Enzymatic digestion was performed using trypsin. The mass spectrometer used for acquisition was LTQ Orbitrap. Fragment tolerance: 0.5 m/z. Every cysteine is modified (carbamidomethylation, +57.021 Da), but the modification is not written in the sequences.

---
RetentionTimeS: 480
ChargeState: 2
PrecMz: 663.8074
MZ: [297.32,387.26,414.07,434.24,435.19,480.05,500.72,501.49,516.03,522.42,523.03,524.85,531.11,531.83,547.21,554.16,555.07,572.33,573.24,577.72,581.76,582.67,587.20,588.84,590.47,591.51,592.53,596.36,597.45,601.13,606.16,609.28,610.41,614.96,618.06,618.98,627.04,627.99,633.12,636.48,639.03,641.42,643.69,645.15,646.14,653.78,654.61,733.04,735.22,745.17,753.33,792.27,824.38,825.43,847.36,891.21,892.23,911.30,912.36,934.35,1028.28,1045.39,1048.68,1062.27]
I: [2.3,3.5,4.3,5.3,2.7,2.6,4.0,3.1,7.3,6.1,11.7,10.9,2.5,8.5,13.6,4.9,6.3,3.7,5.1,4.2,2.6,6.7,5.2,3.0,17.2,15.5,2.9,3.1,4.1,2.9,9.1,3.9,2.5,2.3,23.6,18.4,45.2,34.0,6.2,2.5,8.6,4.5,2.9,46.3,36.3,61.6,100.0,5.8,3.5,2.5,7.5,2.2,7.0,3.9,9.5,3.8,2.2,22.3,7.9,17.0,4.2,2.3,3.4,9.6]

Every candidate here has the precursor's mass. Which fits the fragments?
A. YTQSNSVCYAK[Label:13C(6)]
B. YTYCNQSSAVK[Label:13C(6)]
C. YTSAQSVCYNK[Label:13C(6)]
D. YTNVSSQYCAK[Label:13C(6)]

A
Matched b and y ion counts: 10 for A, 3 for B, 4 for C and 4 for D.

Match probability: 99%
Ions assigned:
y3: 387.26
b4: 480.05
y9(2+): 531.83
y4: 547.21
p-H2O(2+): 654.61
y7: 847.36
y8: 934.35
y9-NH3: 1045.39
y9: 1062.27